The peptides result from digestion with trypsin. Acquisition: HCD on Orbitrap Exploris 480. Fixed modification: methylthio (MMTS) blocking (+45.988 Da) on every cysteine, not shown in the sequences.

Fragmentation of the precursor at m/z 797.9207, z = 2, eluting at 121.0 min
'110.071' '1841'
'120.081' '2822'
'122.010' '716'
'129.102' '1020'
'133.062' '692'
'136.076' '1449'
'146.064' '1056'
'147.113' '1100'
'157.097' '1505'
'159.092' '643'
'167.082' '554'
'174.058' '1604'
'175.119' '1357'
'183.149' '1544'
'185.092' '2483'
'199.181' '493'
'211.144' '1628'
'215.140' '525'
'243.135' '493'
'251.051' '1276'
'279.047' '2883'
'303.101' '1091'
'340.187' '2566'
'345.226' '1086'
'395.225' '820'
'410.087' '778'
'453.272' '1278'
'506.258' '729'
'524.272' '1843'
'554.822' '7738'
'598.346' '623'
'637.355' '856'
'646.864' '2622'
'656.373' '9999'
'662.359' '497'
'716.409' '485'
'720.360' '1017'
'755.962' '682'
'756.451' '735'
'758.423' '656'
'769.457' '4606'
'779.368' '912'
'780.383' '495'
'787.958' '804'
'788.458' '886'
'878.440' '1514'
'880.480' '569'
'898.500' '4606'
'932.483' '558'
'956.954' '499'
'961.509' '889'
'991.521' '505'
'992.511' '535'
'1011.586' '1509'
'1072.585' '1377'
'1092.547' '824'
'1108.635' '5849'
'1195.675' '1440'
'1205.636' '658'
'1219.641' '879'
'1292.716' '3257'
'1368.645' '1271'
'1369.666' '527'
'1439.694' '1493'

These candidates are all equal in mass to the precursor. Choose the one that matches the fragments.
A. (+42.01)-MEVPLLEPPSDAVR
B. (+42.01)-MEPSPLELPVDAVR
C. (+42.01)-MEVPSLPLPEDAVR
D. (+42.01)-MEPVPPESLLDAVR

B, which is (+42.01)-MEPSPLELPVDAVR.

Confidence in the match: highly likely, 90%
Marked peaks: 175.119 -> y1 +R; 345.226 -> y3 +AV; 656.373 -> y6 +PVD; 769.457 -> y7 +L; 898.500 -> y8 +E; 1011.586 -> y9 +L; 1108.635 -> y10 +P; 554.822 -> y10++; 1195.675 -> y11 +S; 1292.716 -> y12 +P; 646.864 -> y12++; 174.058 -> b1 +(+42.01)-M; 303.101 -> b2 +E; 146.064 -> a1; 157.097 -> int. PS-CO; 167.082 -> int. PS-H2O; 183.149 -> int. PL-CO; 185.092 -> int. PS; 211.144 -> int. PL; 215.140 -> int. LE-CO; 243.135 -> int. LE; 340.187 -> int. PLE; 453.272 -> int. PLEL; 524.272 -> int. PSPLE; 637.355 -> int. PSPLEL
Likely also present: CEMASTGEVACFGEGIHTAFLK, charge 3, m/z 798.35; its peaks: 147.113 -> y1; 279.047 -> b2; 410.087 -> b3; 716.409 -> y6; 1072.585 -> y10; 1219.641 -> y11; 1368.645 -> y12